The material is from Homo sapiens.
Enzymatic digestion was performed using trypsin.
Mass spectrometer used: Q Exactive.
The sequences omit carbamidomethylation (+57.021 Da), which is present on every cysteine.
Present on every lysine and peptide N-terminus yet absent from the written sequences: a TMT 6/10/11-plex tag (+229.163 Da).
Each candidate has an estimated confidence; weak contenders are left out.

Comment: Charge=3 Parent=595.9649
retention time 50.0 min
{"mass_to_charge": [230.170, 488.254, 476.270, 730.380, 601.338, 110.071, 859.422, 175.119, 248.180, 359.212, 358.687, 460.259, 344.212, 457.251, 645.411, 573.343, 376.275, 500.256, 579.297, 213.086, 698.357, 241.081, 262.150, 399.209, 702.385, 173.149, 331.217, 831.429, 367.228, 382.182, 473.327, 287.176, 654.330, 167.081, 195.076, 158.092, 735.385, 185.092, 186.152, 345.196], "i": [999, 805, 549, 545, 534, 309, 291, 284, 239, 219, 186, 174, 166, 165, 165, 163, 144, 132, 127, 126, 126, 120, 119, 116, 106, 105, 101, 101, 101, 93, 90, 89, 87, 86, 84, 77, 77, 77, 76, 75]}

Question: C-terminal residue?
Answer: R (arginine).

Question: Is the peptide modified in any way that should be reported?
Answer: Reportable modification: yes; deamidation on Q4.

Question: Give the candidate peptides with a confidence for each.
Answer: EEIQ(+0.98)ETQTPTHSR (confidence 99%)

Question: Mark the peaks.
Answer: {"imm. H": 110.071, "y1-NH3": 158.092, "y1": 175.119, "cleaved tag": 230.170, "y2": 262.150, "a1": 331.217, "b1": 359.212, "y3-NH3": 382.182, "y3": 399.209, "a2": 460.259, "b2": 488.254, "y4": 500.256, "a3": 573.343, "y5-H2O": 579.297, "b3": 601.338, "y6": 698.357, "a4": 702.385, "b4": 730.380, "a5": 831.429, "b5": 859.422}

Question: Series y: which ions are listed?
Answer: y1, y2, y3, y4 and y6.